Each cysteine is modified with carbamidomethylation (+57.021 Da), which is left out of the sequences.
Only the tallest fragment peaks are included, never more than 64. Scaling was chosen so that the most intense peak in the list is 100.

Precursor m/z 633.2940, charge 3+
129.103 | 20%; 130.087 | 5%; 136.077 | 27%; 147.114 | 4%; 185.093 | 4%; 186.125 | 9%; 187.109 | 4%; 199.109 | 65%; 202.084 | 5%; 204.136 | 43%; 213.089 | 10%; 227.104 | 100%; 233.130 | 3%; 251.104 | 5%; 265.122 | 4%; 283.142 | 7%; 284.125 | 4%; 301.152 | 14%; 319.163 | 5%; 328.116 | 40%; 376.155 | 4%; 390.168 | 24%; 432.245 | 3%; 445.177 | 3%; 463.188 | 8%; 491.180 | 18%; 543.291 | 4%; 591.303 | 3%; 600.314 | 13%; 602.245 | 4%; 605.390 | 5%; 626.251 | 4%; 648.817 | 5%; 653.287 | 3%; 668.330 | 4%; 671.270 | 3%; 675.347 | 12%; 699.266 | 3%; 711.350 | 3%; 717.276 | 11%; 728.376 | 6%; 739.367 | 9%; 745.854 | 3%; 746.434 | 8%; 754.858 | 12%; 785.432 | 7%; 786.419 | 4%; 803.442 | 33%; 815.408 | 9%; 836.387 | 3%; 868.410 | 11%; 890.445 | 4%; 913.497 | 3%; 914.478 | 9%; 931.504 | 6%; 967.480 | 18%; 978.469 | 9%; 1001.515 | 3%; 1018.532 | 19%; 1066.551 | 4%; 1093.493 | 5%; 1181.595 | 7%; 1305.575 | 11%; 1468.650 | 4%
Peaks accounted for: 147.11: y1+ +K, 204.14: y2+ +G, 319.16: y3+ +D, 432.25: y4+ +L, 803.44: y8+, 931.50: y9+ +Q, 1018.53: y10+ +S, 1181.60: y11+ +Y, 591.30: y11++, 648.82: y12++ +D, 754.86: y14++ +PD, 836.39: y15++ +Y, 227.10: b2+ +PE, 390.17: b3+ +Y, 602.25: b5+ +PD, 717.28: b6+ +D, 129.10: y1-H2O+, 130.09: y1-NH3+, 186.13: y2-H2O+, 187.11: y2-NH3+, 301.15: y3-H2O+, 785.43: y8-H2O+, 786.42: y8-NH3+, 913.50: y9-H2O+, 914.48: y9-NH3+, 1001.52: y10-NH3+, 745.85: y14-H2O++, 699.27: b6-H2O+, 199.11: a2+, 185.09: internal PD-CO, 213.09: internal PD, 251.10: internal YS, 328.12: internal PDD, 376.16: internal YPD, 491.18: internal YPDD, 136.08: Y immonium
Assignment: PEYPDDYSQGGTRLDGK
Confidence: 99%
PTMs: none; Monoisotopic mass: 1896.8490 Da; Cleavages seen: 11 of 16; Measured neutral mass: 1896.860 Da; Stretches of unproven order: P1-E2, P4-D5, G10-R13

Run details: This sample is of Homo sapiens origin. Fragmentation was carried out by HCD.